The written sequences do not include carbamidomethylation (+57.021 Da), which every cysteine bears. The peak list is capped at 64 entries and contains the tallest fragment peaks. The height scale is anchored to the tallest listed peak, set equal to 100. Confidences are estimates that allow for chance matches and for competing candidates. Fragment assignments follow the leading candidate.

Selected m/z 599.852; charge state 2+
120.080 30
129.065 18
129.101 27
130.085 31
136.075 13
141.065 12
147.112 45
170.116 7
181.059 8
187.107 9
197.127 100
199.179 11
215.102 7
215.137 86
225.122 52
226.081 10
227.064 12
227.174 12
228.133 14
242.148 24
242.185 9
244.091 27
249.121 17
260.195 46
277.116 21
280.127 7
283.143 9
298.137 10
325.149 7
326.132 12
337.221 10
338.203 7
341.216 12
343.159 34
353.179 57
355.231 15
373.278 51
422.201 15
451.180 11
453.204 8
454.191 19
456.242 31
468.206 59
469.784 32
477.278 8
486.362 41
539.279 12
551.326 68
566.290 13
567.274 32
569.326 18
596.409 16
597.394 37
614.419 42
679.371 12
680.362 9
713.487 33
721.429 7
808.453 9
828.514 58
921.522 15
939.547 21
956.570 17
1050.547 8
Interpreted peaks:
* 147.11 = y1
* 260.20 = y2
* 373.28 = y3
* 486.36 = y4
* 614.42 = y5
* 713.49 = y6
* 828.51 = y7
* 956.57 = y8
* 129.10 = y1-H2O
* 130.09 = y1-NH3
* 242.19 = y2-H2O
* 597.39 = y5-NH3
* 939.55 = y8-NH3
* 469.78 = y8-H2O 2+
* 225.12 = b2-H2O
* 353.18 = b3-H2O
* 468.21 = b4-H2O
* 567.27 = b5-H2O
* 215.14 = a2
* 187.11 = int DV-CO
* 199.18 = int IL-CO
* 215.10 = int DV
* 227.17 = int IL
* 228.13 = int VQ
* 242.15 = int LQ
* 244.09 = int QD
* 341.22 = int VQI
* 343.16 = int QDV
* 355.23 = int QIL
* 456.24 = int LQDV
Putative IDs:
1. Q(deam)LQDVQILLK: strong, 95%
Matched intensity: 64%
Bonds covered: 8 of 9
From protein: UBX domain-containing protein 2B (UBXN2B, Q14CS0)
Protein positions: 138-147
Protein's organism: Homo sapiens
Precursor neutral mass: 1197.689 Da

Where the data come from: Sample from Homo sapiens. How were the ions fragmented? By HCD.